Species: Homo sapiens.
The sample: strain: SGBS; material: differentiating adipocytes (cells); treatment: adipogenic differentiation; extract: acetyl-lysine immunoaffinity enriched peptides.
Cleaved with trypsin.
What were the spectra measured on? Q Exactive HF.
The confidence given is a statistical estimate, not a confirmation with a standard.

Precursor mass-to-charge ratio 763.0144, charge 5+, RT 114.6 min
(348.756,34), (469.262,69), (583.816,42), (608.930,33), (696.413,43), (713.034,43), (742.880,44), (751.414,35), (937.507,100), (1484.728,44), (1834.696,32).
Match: VDPVNFK[Acetyl]LLSHSLLVTLASHLPSDFTPAVHASLDK
Certainty: possible, 50%
Close rivals: [Acetyl]-VDPVNFKLLSHSLLVTLASHLPSDFTPAVHASLDK - unlikely, 10%
Positional isomers that this scan does not fully resolve.
Neutral mass: 3810.036 Da
Labelled peaks (best match):
m/z 937.507: y9
m/z 469.262: y9 2+
m/z 1484.728: y14
m/z 742.880: y14 2+
m/z 751.414: y7-H2O